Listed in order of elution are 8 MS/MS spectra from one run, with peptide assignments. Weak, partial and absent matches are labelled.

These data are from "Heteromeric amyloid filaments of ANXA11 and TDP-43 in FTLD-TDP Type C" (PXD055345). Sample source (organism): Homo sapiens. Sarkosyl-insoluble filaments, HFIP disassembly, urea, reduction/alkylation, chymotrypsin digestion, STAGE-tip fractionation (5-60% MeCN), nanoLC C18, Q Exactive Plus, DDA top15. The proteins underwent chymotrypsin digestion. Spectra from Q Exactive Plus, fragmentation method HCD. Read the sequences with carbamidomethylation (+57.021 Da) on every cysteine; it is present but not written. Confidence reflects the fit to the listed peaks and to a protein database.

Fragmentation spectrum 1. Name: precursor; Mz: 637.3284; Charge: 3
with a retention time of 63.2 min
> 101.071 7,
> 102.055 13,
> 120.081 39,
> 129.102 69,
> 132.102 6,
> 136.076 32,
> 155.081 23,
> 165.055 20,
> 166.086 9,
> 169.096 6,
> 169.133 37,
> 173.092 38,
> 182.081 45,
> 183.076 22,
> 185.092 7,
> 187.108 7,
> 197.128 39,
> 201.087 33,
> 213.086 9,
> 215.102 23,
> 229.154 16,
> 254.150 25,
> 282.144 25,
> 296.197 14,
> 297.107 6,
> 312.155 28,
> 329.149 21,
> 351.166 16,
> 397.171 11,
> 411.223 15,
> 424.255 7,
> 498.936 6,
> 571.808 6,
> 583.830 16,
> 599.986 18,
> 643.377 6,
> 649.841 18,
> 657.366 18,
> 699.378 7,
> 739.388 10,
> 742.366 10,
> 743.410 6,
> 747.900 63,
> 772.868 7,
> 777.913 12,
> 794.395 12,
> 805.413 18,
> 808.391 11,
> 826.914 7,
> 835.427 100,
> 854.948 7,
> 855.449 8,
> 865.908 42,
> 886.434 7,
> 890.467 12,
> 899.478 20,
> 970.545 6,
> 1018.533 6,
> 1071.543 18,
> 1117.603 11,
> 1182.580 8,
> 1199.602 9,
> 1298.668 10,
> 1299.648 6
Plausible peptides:
#1 EAVDPVVQGKTKAEQFY via the M+1 peak: 99%
Matched intensity: 46%
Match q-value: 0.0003
From protein: 2-oxoglutarate dehydrogenase-like, mitochondrial (OGDHL, Q9ULD0)
Position in protein: 365-381
Explained peaks: 747.90 y(13)++, 182.08 y(1), 120.08 imm F, 173.09 a(2), 201.09 b(2), 136.08 imm Y, 312.16 VDP internal, 282.14 b(3)-H2O, 183.08 b(2)-H2O, 329.15 y(2), 805.41 y(14)++, 1071.54 y(9), 649.84 y(11)++, 411.22 VDPV internal, 296.20 PVV internal, 102.06 a(1), 890.47 y(16)++, 397.17 b(4)-H2O, 1298.67 y(11), 739.39 y(13)-NH3++, 1199.60 y(10), 1182.58 y(10)-NH3, 855.45 b(16)-H2O++, 886.43 y(7), 101.07 imm Q, 699.38 y(12)++, 424.26 PVVQ internal, 854.95 y(15)++

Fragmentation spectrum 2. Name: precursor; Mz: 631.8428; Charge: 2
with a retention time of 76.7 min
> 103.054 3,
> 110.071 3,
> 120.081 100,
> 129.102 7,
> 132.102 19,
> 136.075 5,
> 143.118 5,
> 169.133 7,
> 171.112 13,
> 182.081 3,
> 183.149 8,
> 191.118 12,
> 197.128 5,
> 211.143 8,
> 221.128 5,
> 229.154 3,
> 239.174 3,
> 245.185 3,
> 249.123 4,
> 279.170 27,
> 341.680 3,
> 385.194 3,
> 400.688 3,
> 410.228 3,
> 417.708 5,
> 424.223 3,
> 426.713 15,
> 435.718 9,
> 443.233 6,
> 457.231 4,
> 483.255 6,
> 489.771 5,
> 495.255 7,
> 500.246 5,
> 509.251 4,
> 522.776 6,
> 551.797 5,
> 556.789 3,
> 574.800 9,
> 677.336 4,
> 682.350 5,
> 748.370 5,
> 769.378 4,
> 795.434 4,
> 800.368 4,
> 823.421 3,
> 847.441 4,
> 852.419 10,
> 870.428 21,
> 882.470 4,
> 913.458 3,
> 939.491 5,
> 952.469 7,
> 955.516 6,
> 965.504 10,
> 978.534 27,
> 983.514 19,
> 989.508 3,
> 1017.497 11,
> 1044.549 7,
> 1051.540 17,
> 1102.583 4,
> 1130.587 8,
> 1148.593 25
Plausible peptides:
#1 IPVERAESTFL via the M+1 peak: 99%
Matched intensity: 55%
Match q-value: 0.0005
Explained peaks: 120.08 imm F, 279.17 y(2), 1148.59 y(10), 132.10 y(1), 983.51 b(9), 1051.54 y(9), 965.50 b(9)-H2O, 574.80 y(10)++, 183.15 a(2), 1130.59 b(10), 211.14 b(2), 169.13 PV-CO internal, 952.47 y(8), 955.52 a(9), 483.26 b(9)-H2O++, 221.13 TF-CO internal, 197.13 PV internal, 682.35 PVERAE internal, 795.43 b(7), 882.47 b(8), 249.12 TF internal, 1102.58 a(10), 823.42 y(7), 556.79 b(10)-H2O++

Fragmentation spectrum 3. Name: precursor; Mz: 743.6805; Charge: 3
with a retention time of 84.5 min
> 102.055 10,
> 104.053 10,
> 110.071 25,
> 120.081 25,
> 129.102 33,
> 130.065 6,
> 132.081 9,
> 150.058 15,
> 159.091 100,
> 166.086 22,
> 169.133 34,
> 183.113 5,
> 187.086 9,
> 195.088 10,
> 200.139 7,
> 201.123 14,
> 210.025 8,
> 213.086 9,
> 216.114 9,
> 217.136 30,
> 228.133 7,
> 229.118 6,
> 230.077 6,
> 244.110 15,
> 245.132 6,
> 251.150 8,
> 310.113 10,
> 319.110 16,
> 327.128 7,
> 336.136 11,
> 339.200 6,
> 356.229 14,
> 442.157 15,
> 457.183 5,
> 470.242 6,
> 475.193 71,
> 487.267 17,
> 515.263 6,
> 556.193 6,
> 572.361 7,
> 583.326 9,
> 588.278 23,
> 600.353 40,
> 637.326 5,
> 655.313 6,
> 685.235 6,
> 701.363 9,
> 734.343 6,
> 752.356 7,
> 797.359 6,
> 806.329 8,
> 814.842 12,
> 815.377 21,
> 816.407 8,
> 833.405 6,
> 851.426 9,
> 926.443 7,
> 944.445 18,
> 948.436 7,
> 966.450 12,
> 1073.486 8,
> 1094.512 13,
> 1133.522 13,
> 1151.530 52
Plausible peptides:
#1 LMKNLPDNDNEENLIHGDF via the M+1 peak: 99%
Matched intensity: 44%
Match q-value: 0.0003
From protein: Acyl-CoA dehydrogenase family member 11 (ACAD11, Q709F0)
Position in protein: 205-223
Explained peaks: 475.19 y(4), 600.35 b(5), 217.14 a(2), 110.07 imm H, 120.08 imm F, 588.28 y(5), 166.09 y(1), 944.45 y(8), 487.27 b(4), 442.16 PDND internal, 356.23 KNL internal, 814.84 y(14)++, 310.11 HGD internal, 104.05 imm M, 102.06 imm E, 583.33 b(5)-NH3, 701.36 y(6), 1073.49 y(9), 806.33 y(14)-NH3++, 926.44 y(8)-H2O, 572.36 a(5), 327.13 PDN internal, 245.13 b(2), 470.24 b(4)-NH3, 457.18 y(4)-H2O

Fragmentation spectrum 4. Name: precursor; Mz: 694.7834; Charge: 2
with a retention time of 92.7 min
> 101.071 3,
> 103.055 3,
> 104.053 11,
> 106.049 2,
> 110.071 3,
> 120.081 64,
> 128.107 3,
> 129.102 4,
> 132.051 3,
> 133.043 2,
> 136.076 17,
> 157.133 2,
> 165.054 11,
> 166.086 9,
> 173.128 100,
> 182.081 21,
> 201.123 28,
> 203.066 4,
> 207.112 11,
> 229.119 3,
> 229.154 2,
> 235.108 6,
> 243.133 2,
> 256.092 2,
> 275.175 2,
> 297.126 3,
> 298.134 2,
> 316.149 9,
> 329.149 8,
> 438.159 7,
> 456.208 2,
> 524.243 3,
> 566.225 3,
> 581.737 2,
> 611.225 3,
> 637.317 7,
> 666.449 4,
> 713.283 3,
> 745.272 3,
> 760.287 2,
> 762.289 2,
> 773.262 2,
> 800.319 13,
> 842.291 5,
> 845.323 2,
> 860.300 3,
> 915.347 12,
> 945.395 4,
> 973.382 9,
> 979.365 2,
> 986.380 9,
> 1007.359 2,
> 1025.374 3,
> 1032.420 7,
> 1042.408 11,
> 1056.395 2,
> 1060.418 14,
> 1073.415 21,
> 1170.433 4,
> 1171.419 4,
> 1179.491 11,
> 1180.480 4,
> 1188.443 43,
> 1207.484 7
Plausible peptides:
#1 SLDSADSFQSFY + a sodium ion in place of a proton (+21.982 Da) (site open): 90%
From protein: Syntaxin-binding protein 1 (STXBP1, P61764)
Position in protein: 146-157
Explained peaks: 173.13 a(2), 120.08 imm F, 1188.44 y(10), 201.12 b(2), 182.08 y(1), 1073.42 y(9), 136.08 imm Y, 1060.42 b(10), 915.35 y(7), 207.11 SF-CO internal, 1042.41 b(10)-H2O, 1179.49 a(11), 316.15 b(3), 986.38 y(8), 973.38 b(9), 329.15 y(2), 1207.48 b(11), 1032.42 a(10), 235.11 SF internal, 1171.42 y(10)-NH3, 203.07 DS internal, 945.40 a(9), 1170.43 y(10)-H2O, 101.07 imm Q, 229.12 LD internal, 611.23 b(6), 845.32 b(8), 1056.40 y(9)-NH3, 456.21 b(5)-H2O

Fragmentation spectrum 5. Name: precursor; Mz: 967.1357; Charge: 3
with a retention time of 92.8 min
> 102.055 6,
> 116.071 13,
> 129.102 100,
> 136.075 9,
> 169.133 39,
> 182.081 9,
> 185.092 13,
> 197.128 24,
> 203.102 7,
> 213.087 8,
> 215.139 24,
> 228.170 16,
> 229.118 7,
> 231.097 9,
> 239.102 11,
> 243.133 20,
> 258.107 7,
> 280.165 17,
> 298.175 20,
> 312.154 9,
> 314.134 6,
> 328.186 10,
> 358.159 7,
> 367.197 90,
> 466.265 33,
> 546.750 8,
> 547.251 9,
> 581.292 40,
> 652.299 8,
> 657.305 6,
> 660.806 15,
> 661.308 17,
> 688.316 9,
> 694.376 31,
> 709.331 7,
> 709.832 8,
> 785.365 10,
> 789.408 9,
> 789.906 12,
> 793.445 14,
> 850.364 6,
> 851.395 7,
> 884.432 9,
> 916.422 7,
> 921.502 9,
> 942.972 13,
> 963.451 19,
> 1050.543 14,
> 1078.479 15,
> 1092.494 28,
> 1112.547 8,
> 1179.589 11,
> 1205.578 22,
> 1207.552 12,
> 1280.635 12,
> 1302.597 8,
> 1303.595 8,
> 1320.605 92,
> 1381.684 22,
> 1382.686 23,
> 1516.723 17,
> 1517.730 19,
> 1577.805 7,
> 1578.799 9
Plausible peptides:
#1 LEDTYRNAELDPVTTEEQVLDVKGY via the M+2 peak: 90%
Matched intensity: 81%
Explained peaks: 1320.61 b(11), 367.20 y(3), 581.29 y(5), 169.13 PV-CO internal, 466.27 y(4), 694.38 y(6), 1092.49 b(9), 197.13 PV internal, 215.14 a(2), 1382.69 y(12) isotope, 1205.58 b(10), 1381.68 y(12), 298.18 PVT internal, 243.13 b(2), 1517.73 b(13) isotope, 963.45 b(8), 1516.72 b(13), 661.31 b(11)++ isotope, 280.17 PVT-H2O internal, 228.17 VK internal, 660.81 b(11)++, 1050.54 y(9), 793.45 y(7), 185.09 DP-CO internal, 1280.64 y(11), 789.91 y(14)++ isotope, 1179.59 y(10), 239.10 y(2), 328.19 VLD internal, 789.41 y(14)++, 136.08 imm Y, 921.50 y(8), 547.25 b(9)++ isotope, 1578.80 y(14) isotope, 231.10 TE internal, 182.08 y(1), 312.15 DPV internal, 652.30 b(11)-NH3++, 709.83 b(12)++ isotope, 1303.60 b(11)-H2O isotope, 546.75 b(9)++, 1302.60 b(11)-H2O, 213.09 DP internal, 358.16 b(3), 709.33 b(12)++, 229.12 LD internal, 203.10 TT internal, 1577.81 y(14), 258.11 EQ internal, 851.40 b(15)-NH3++, 102.06 imm E, 657.31 PVTTEE internal

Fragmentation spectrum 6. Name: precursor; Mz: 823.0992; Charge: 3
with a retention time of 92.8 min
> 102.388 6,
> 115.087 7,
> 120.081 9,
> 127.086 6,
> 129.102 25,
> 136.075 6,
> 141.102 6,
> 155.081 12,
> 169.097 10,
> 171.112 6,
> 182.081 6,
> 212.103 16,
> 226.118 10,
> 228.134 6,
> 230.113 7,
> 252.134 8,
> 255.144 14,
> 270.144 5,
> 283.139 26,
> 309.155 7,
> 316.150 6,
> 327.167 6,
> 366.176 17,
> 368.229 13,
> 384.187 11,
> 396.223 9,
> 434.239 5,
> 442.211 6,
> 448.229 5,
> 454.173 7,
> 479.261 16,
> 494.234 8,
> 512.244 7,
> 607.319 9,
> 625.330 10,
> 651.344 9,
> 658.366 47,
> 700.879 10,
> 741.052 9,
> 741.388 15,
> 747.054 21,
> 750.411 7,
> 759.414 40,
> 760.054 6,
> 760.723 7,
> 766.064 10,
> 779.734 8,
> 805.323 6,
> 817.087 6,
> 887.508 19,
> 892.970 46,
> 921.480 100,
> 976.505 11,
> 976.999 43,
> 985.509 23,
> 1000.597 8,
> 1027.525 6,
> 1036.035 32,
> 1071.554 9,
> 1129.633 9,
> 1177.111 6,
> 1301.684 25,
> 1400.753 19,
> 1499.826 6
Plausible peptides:
#1 IGGPATQGPGMVVGDELKTPIRSW via the M+1 peak: 99%
Matched intensity: 79%
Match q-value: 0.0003
From protein: Protein transport protein Sec23A (SEC23A, Q15436)
Position in protein: 290-313
Explained peaks: 921.48 y(17)++, 658.37 y(5), 892.97 y(16)++, 977.00 y(18)-NH3++, 759.41 y(6), 1036.04 y(19)++, 283.14 QGP internal, 1301.68 y(11), 985.51 y(18)++, 747.05 y(21)+++, 1400.75 y(12), 887.51 y(7), 479.26 b(6)-H2O, 212.10 GGP internal, 368.23 a(5), 155.08 GP internal, 976.51 y(18)-H2O++, 384.19 TQGP internal, 226.12 GPA internal, 700.88 y(12)++, 169.10 PA internal, 625.33 b(7), 766.06 y(22)+++, 396.22 b(5), 607.32 b(7)-H2O, 1129.63 y(9), 651.34 y(11)++, 1071.55 y(20)++, 252.13 PAT-H2O internal, 1000.60 y(8), 230.11 TQ internal, 750.41 y(13)++, 228.13 b(3), 127.09 GP-CO internal, 817.09 precursor-NH3+++, 1499.83 y(13), 171.11 b(2), 141.10 PA-CO internal, 1177.11 y(23)++, 1027.53 y(19)-NH3++, 327.17 GPAT internal, 270.14 PAT internal, 448.23 y(3)

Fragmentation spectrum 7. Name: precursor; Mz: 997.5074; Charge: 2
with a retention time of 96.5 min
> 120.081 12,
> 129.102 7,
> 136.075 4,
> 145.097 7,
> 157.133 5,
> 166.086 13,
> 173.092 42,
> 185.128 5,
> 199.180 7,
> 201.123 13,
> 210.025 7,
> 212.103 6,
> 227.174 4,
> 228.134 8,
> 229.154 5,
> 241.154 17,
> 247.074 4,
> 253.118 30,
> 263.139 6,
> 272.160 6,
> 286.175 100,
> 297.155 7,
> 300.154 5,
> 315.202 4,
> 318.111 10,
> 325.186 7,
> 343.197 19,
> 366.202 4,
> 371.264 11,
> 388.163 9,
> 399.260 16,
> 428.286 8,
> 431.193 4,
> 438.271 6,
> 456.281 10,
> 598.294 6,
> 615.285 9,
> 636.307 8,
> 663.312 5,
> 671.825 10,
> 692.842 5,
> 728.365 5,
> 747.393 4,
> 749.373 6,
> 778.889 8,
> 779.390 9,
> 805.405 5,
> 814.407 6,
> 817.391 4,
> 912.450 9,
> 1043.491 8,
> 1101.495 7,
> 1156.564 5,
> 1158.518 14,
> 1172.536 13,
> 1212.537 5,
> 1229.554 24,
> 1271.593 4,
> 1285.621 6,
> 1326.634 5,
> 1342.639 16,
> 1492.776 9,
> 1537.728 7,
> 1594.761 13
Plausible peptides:
#1 TAIIGPNGSGKSNLMDAISF via the M+1 peak: 90%
Matched intensity: 58%
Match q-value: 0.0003
From protein: Structural maintenance of chromosomes protein 1A (SMC1A, Q14683)
Position in protein: 28-47
Explained peaks: 286.18 b(3), 173.09 b(2), 253.12 y(2), 399.26 b(4), 1594.76 y(16), 201.12 IS internal, 166.09 y(1), 120.08 imm F, 371.26 a(4), 456.28 b(5), 318.11 MDA internal, 779.39 b(16)++ isotope, 428.29 a(5), 778.89 b(16)++, 228.13 NL internal, 145.10 a(2), 199.18 II-CO internal, 1537.73 y(15), 438.27 b(5)-H2O, 272.16 AIS internal, 814.41 b(17)++, 212.10 PN internal, 805.41 b(17)-H2O++, 185.13 AI internal, 1326.63 y(13), 300.15 DAI internal, 157.13 AI-CO internal, 247.07 MD internal, 227.17 II internal, 431.19 LMDA internal, 366.20 y(3)

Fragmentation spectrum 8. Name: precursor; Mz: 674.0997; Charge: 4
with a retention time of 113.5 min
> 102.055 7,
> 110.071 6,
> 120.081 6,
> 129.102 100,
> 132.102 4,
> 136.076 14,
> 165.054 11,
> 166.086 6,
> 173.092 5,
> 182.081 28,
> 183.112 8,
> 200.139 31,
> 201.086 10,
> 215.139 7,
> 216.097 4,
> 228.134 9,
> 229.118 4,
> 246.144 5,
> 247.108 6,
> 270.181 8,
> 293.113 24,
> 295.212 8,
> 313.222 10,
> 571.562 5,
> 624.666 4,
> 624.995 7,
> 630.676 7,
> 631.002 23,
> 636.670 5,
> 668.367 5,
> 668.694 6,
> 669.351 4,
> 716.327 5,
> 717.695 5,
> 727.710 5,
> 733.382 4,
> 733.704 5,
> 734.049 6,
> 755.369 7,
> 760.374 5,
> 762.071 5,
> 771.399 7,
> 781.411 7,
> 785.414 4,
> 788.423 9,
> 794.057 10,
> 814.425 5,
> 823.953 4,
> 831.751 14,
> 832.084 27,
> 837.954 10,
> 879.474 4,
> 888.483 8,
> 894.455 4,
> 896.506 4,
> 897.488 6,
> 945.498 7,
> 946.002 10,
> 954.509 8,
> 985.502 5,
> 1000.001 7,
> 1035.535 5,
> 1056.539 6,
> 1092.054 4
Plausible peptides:
#1 AKLTEAAEQNKEAIRSAKEEIAEY via the M+1 peak: 35%
Explained peaks: 200.14 b(2), 182.08 y(1), 832.08 y(22)+++ isotope, 293.11 y(2)-H2O, 831.75 y(22)+++, 136.08 imm Y, 794.06 y(21)+++, 313.22 b(3), 295.21 b(3)-H2O, 183.11 b(2)-NH3, 102.06 imm E, 760.37 y(20)+++, 814.43 b(8), 669.35 precursor-H2O++++, 733.38 b(20)+++